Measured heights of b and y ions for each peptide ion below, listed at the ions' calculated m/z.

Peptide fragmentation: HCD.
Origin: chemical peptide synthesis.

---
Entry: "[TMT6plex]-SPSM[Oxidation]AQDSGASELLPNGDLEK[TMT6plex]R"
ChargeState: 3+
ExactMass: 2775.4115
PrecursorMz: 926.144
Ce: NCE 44
productMz: [175.119, 266.692, 317.202, 387.755, 501.287, 532.377, 579.327, 648.322, 719.360, 774.503, 800.449, 847.418, 889.530, 946.552, 962.445, 1049.477, 1060.595, 1157.648, 1270.732, 1383.816, 1599.890]
intensity: [51, 25, 100, 23, 60, 52, 24, 55, 31, 54, 4, 16, 5, 12, 10, 3, 8, 92, 12, 6, 5]
annotation: ["y1", "y2^2", "b1", "y4^2", "b3", "y2", "y8^2", "b4", "b5", "y4", "y12^2", "b6", "y5", "y6", "b7", "b8", "y7", "y8", "y9", "y10", "y12"]

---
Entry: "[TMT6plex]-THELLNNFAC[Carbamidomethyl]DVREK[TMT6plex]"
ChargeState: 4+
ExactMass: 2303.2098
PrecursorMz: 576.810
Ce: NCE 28
productMz: [221.145, 234.642, 299.163, 331.218, 355.705, 376.276, 380.748, 412.247, 438.261, 468.277, 469.269, 505.318, 518.276, 526.290, 553.795, 597.319, 599.825, 627.329, 661.419, 684.351, 710.403, 741.372, 760.488, 797.914, 823.488, 854.456, 937.530, 1051.573]
intensity: [3, 16, 100, 8, 76, 20, 85, 13, 3, 39, 26, 8, 16, 14, 50, 57, 7, 44, 3, 49, 34, 99, 4, 38, 10, 8, 4, 3]
annotation: ["y3^3", "b2^2", "b3^2", "b1", "b4^2", "y1", "y4^2", "b5^2", "y5^2", "b2", "b6^2", "y2", "y6^2", "b7^2", "y7^2", "b3", "b8^2", "y8^2", "y3", "y9^2", "b4", "y10^2", "y4", "y11^2", "b5", "y12^2", "b6", "b7"]

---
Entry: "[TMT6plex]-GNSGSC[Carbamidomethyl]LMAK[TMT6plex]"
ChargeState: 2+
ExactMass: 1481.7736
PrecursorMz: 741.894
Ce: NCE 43
productMz: [287.192, 376.276, 401.235, 447.313, 488.267, 545.288, 578.353, 632.320, 691.437, 792.351, 851.468, 905.435, 938.500, 995.522, 1036.475, 1082.554, 1107.512]
intensity: [35, 86, 37, 56, 22, 29, 48, 32, 20, 100, 12, 56, 12, 12, 42, 8, 10]
annotation: ["b1", "y1", "b2", "y2", "b3", "b4", "y3", "b5", "y4", "b6", "y5", "b7", "y6", "y7", "b8", "y8", "b9"]

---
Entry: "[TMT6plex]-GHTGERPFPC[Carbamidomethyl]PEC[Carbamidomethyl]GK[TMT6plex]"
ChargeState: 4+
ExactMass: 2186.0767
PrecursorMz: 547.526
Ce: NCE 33
productMz: [212.629, 217.152, 263.153, 287.192, 291.664, 297.168, 361.689, 371.200, 376.276, 403.551, 410.215, 424.251, 433.297, 434.235, 456.894, 482.762, 532.259, 538.757, 556.296, 593.328, 604.822, 684.838, 711.362, 722.370, 797.885, 819.423]
intensity: [5, 2, 4, 2, 2, 24, 1, 23, 18, 19, 52, 10, 100, 10, 36, 1, 3, 1, 79, 97, 6, 98, 1, 12, 20, 15]
annotation: ["b2^2", "y2^2", "b3^2", "b1", "b4^2", "y3^2", "y4^2", "b8^3", "y1", "b9^3", "y5^2", "b2", "y2", "b6^2", "b10^3", "b7^2", "b12^3", "y7^2", "b8^2", "y3", "b9^2", "b10^2", "b5", "y4", "b12^2", "y5"]

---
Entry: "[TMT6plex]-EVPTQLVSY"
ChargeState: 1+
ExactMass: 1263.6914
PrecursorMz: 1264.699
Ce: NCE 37
productMz: [269.113, 359.213, 458.281, 555.334, 656.382, 784.440, 897.524, 996.593, 1083.625]
intensity: [1, 100, 70, 7, 13, 37, 17, 5, 1]
annotation: ["y2", "b1", "b2", "b3", "b4", "b5", "b6", "b7", "b8"]

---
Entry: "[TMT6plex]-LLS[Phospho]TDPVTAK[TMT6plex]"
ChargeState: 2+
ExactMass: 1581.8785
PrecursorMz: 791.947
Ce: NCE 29
productMz: [343.254, 376.276, 447.313, 456.338, 548.361, 647.429, 744.482, 839.411, 859.509, 960.556, 1035.532, 1127.555]
intensity: [26, 21, 10, 19, 13, 1, 100, 24, 7, 10, 1, 3]
annotation: ["b1", "y1", "y2", "b2", "y3", "y4", "y5", "b5", "y6", "y7", "b7", "y8"]

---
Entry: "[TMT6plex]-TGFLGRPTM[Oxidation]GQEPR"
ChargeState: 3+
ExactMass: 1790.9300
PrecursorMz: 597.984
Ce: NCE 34
productMz: [175.119, 272.172, 331.218, 388.239, 431.261, 466.219, 530.311, 535.308, 586.294, 603.829, 632.339, 648.392, 696.369, 705.413, 731.367, 760.890, 931.430]
intensity: [10, 100, 3, 2, 23, 4, 1, 8, 5, 1, 1, 4, 3, 2, 1, 24, 2]
annotation: ["y1", "y2", "b1", "b2", "b6^2", "y8^2", "b8^2", "b3", "y5", "b9^2", "b10^2", "b4", "b11^2", "b5", "y13^2", "b12^2", "y8"]

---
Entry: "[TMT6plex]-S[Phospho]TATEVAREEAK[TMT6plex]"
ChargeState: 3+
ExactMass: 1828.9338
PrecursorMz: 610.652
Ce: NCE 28
productMz: [376.276, 397.169, 431.253, 447.313, 466.772, 516.306, 576.355, 580.827, 627.800, 631.351, 666.870, 692.321, 705.398, 717.393, 799.344, 898.412]
intensity: [31, 30, 8, 49, 14, 100, 28, 17, 7, 26, 29, 20, 25, 81, 19, 8]
annotation: ["y1", "b1", "y5^2", "y2", "y6^2", "y7^2", "y3", "y8^2", "b9^2", "y9^2", "y10^2", "b10^2", "y4", "y11^2", "b5", "b6"]

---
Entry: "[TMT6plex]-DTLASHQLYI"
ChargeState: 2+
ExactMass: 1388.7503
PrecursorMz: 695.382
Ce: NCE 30
productMz: [295.165, 345.197, 427.732, 446.245, 491.761, 548.303, 559.329, 629.835, 717.398, 854.457]
intensity: [3, 2, 18, 1, 100, 43, 3, 10, 14, 6]
annotation: ["y2", "b1", "b6^2", "b2", "b7^2", "b8^2", "b3", "b9^2", "b5", "b6"]

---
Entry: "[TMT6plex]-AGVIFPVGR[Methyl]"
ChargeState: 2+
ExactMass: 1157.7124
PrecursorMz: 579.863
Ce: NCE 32
productMz: [189.135, 246.156, 301.207, 358.229, 442.277, 457.297, 570.381, 589.346, 702.430, 717.450, 801.498, 858.520, 913.571, 970.592]
intensity: [55, 5, 40, 23, 30, 51, 79, 36, 32, 100, 10, 45, 27, 30]
annotation: ["y1", "y2", "b1", "b2", "y4", "b3", "b4", "y5", "y6", "b5", "y7", "y8", "b7", "b8"]